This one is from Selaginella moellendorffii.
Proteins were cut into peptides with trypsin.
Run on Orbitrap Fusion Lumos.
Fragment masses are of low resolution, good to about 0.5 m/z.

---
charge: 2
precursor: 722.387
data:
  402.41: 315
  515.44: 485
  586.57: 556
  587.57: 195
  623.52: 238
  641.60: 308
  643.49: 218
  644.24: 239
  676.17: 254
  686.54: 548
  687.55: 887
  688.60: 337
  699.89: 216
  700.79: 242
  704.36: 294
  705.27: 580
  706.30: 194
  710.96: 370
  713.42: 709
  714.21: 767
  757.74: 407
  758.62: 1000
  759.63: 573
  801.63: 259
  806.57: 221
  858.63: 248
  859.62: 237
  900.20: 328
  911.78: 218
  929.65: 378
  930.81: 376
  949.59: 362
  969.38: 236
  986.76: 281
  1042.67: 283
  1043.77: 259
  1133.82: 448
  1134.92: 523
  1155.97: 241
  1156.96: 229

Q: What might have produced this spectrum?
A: YFFDLATALLNR - high

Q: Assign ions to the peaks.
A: {"y7": 758.62, "y6": 687.55, "p-H2O++": 713.42, "y7 isotope": 759.63, "y5": 586.57, "b5": 686.54, "y4": 515.44, "y10": 1133.82, "b8": 929.65, "y6 isotope": 688.60, "y3": 402.41, "b9": 1042.67, "y9": 986.76, "b7": 858.63, "y5 isotope": 587.57}